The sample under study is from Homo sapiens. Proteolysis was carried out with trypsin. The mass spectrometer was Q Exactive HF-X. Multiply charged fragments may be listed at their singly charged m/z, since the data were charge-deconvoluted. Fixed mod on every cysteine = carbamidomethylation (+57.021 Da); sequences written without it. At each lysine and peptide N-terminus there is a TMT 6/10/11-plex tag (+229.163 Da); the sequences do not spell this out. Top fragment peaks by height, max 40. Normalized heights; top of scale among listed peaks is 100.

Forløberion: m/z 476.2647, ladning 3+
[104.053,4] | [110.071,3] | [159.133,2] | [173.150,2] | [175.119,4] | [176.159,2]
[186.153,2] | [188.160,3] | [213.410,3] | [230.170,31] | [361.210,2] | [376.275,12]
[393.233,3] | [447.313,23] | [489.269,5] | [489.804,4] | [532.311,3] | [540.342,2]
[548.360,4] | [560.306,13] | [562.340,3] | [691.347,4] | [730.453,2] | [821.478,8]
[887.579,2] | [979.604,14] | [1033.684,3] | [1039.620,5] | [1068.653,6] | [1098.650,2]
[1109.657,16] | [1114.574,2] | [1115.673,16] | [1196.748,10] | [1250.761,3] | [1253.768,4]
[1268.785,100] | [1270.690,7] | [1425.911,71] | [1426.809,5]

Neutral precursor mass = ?
The value is 1425.772 Da, the product of (m/z − 1.00728) and 3.

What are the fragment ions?
y1 +K 376.28, y2 +A 447.31, y3 +T 548.36, b1 +M 361.21, b3 +AG 489.27, b4 +A 560.31, b5 +M 691.35, a4 532.31, imm. M 104.05, cleaved tag 230.17

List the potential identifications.
MAGAMSTTAK
Est. probability: 99%

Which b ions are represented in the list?
b1, b3, b4 and b5.